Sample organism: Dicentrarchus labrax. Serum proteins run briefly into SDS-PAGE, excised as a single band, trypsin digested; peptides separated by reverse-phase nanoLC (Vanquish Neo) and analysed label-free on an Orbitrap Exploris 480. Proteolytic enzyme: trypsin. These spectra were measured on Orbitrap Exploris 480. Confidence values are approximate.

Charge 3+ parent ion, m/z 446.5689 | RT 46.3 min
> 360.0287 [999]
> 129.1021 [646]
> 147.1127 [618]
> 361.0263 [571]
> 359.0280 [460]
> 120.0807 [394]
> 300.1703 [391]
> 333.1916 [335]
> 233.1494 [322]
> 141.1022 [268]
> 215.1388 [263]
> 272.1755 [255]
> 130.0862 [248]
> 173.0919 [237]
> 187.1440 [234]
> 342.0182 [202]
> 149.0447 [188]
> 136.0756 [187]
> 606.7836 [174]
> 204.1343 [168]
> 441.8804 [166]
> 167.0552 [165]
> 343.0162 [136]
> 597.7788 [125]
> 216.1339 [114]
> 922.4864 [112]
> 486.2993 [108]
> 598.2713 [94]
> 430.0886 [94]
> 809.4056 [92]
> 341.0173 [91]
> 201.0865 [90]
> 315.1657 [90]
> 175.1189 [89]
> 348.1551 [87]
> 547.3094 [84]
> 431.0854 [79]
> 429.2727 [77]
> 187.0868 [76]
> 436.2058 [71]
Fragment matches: 147.1127 = y1 | 204.1343 = y2 | 547.3094 = y5 | 809.4056 = y7 | 922.4864 = y8 | 201.0865 = b2 | 129.1021 = y1-H2O | 130.0862 = y1-NH3 | 315.1657 = y3-H2O | 173.0919 = a2 | 120.0807 = imm F
Candidate: AESKIDFTLEGK - 0.99
Calculated monoisotopic mass: 1336.6874 Da
Precursor error: -1.9 ppm
Explained intensity: 30%
Observed mass: 1336.685 Da